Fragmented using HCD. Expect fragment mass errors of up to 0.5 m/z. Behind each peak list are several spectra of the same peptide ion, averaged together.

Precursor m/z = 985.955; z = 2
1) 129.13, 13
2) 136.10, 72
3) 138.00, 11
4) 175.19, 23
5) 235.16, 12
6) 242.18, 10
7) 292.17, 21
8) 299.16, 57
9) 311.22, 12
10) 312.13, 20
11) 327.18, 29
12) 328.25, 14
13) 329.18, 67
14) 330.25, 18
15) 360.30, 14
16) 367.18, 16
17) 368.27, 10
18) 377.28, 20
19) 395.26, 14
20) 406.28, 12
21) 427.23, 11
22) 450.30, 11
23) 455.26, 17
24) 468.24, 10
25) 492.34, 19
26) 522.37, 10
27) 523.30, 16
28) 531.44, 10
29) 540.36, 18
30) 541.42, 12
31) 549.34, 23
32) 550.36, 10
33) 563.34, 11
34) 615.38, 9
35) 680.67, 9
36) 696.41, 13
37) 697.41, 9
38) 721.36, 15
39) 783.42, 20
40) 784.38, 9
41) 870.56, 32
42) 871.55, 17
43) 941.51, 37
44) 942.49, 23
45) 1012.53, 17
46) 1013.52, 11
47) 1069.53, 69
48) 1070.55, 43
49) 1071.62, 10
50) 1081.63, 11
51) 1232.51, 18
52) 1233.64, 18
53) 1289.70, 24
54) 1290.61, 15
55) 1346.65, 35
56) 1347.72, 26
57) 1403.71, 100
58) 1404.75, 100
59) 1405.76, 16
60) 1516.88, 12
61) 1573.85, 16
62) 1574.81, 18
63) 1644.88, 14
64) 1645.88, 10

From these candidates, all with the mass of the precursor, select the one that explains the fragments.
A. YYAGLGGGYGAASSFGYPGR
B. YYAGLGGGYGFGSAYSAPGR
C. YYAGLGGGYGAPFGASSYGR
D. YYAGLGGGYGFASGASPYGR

Select A (YYAGLGGGYGAASSFGYPGR). For the b and y ions, the match counts are 19 for A, 14 for B, 15 for C and 14 for D.

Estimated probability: 99%
Marked peaks: 175.19 y1, 299.16 a2, 311.22 y3-H2O, 312.13 y3-NH3, 327.18 b2, 329.18 y3, 427.23 a4, 455.26 b4, 492.34 y4, 540.36 a5, 549.34 y5, 696.41 y6, 721.36 b8-H2O, 783.42 y7, 784.38 y7+i, 870.56 y8, 871.55 y8+i, 941.51 y9, 942.49 y9+i, 1012.53 y10 or b11-H2O, 1069.53 y11, 1070.55 y11+i, 1232.51 y12, 1289.70 y13, 1290.61 y13+i, 1346.65 y14, 1347.72 y14+i, 1403.71 y15, 1404.75 y15+i, 1516.88 y16, 1573.85 y17, 1574.81 y17+i, 1644.88 y18, 1645.88 y18+i